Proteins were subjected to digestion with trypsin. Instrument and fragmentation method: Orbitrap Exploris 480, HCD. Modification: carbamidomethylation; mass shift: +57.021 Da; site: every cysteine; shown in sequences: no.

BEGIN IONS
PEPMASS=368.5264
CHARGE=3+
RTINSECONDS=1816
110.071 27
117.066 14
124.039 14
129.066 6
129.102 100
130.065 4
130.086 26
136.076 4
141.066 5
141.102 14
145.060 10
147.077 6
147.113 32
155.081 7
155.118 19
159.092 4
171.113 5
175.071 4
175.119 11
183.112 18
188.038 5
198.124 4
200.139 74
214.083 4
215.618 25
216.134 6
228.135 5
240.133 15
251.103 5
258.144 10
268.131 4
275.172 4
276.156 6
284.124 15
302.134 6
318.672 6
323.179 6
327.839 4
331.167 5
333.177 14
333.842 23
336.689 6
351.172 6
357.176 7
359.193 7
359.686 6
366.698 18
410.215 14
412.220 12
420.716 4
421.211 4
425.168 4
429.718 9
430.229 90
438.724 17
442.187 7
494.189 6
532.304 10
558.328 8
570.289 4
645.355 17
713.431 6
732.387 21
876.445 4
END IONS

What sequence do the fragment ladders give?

The neutral mass is 1102.557 Da for the 3+ precursor at m/z 368.5264.

y-ion series, C-terminus onward, starting at 19.018 (water plus a proton):
y1 147.113: +128.095 = K
y2 276.156: +129.043 = E
y3 333.177: +57.021 = G
y4 430.229: +97.052 = P
y5 558.328: +128.099 = K
y6 645.355: +87.027 = S
y7 732.387: +87.032 = S
y9 876.445: +144.058 = a gap consistent with G + S
The last y ion falls 227.12 short of MH+, which corresponds to a gap consistent with A + R, or L/I + N, or Q + V

So far the sequence reads <gap 227.12><gap 144.058>SSKPGEK, with masses in place of the unread parts.

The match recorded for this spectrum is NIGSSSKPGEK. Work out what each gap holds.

- NI: calculated 227.127, observed 227.12
- GS: calculated 144.053, observed 144.058
Calculated mass 1102.562 Da; observed 1102.557 Da.

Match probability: 0.99
Peak labels: 147.113 (y1), 276.156 (y2), 333.177 (y3), 430.229 (y4), 215.618 (y4 2+), 558.328 (y5), 645.355 (y6), 323.179 (y6 2+), 732.387 (y7), 366.698 (y7 2+), 410.215 (y8 2+), 876.445 (y9), 438.724 (y9 2+), 228.135 (b2), 129.102 (y1-H2O), 130.086 (y1-NH3), 258.144 (y2-H2O), 412.220 (y4-H2O), 429.718 (y9-H2O 2+), 268.131 (b3-NH3), 442.187 (b5-NH3), 200.139 (a2), 117.066 (internal-GS-CO), 145.060 (internal-GS), 147.077 (internal-SS-CO), 155.081 (internal-PG), 171.113 (internal-IG), 175.071 (internal-SS), 198.124 (internal-SK-H2O), 216.134 (internal-SK), 284.124 (internal-PGE)